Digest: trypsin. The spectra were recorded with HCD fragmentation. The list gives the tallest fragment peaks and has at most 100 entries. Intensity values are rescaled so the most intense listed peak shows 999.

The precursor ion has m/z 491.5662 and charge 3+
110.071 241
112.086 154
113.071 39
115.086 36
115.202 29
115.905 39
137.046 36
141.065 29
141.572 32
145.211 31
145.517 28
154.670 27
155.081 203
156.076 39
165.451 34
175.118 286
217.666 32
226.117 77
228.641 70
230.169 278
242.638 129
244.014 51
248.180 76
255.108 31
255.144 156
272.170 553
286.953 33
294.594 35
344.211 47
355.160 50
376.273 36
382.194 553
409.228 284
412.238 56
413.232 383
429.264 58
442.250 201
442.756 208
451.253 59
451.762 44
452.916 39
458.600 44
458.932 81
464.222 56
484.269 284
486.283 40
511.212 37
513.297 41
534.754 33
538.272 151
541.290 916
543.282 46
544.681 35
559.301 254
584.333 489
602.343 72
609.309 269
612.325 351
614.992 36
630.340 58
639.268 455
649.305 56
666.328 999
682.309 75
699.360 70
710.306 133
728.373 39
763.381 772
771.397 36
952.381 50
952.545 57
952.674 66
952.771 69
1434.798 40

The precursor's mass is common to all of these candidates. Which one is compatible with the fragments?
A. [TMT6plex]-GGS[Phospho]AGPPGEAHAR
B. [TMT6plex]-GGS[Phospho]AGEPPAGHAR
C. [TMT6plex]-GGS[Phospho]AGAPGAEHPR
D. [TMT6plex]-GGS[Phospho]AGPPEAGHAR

C. Counting the matched b and y ions gives 4 for A, 4 for B, 12 for C and 4 for D.

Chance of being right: 0.99
Fragment annotation: 175.118: y1 +R | 272.170: y2 +P | 409.228: y3 +H | 538.272: y4 +E | 609.309: y5 +A | 666.328: y6 +G | 763.381: y7 +P | 382.194: y7++ | 344.211: b2 +[TMT6plex]-GG | 511.212: b3 +S[Phospho] | 639.268: b5 +AG | 710.306: b6 +A | 255.144: y2-NH3 | 649.305: y6-NH3 | 413.232: b3-H3PO4 | 484.269: b4-H3PO4 | 541.290: b5-H3PO4 | 612.325: b6-H3PO4 | 682.309: a6 | 155.081: int. PG | 226.117: int. GAP | 355.160: int. PGAE | 110.071: H immonium | 112.086: R-NH3 immonium | 230.169: whole tag